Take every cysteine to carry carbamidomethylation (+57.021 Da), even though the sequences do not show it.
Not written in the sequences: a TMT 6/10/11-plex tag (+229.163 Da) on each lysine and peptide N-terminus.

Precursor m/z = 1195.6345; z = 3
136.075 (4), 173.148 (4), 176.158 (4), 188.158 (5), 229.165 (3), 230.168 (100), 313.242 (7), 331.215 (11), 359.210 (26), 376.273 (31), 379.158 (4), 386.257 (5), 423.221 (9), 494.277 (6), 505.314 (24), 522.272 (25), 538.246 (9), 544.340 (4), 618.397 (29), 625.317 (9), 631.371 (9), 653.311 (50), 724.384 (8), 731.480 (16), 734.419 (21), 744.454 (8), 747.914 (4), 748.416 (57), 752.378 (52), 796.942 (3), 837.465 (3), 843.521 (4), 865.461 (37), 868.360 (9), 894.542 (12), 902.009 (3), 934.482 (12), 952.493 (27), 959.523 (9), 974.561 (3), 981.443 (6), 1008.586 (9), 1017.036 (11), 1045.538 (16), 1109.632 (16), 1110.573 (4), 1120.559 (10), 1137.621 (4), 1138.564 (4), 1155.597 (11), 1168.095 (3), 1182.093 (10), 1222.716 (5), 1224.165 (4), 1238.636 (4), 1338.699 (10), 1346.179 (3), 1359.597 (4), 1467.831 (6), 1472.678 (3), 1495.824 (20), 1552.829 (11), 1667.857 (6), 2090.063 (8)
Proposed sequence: EYMVISWKPPLDDGGSEITNYIIEK
Posterior probability: 99%
Modified residues: only the fixed ones
Chemical formula: C156[13C]12H261N32[15N]3O48S
Precursor mass error: -7.7 ppm
Intensity explained: 86%
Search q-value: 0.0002
Stretches of unproven order: P10-L11, G15-E17
Labelled peaks:
230.168 cleaved tag
748.416 b8²⁺
752.378 b4
653.311 b3
865.461 b5
376.273 y1
618.397 y3
952.493 b6
359.210 b1
522.272 b2
505.314 y2
1495.824 b8
1109.632 y7
731.480 y4
1045.538 b14²⁺
934.482 b6-H2O
894.542 y5
1017.036 b13²⁺
1552.829 y12
331.215 a1
1120.559 b7-H2O
1182.093 b17²⁺
631.371 int SWK
959.523 b12²⁺
538.246 int PPLDD
625.317 a3
1008.586 y6
423.221 int PPLD
744.454 int ISWK
724.384 a4
494.277 a2
1467.831 a8
1667.857 y13
1222.716 y8
136.075 Imm-Y
1138.564 b7
379.158 int TNY
1110.573 a7
1224.165 y18²⁺
544.340 int WK
1238.636 b18²⁺
837.465 a5
796.942 b9²⁺
902.009 b11²⁺
1346.179 b20²⁺

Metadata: Protease used: trypsin. Which fragmentation method? HCD.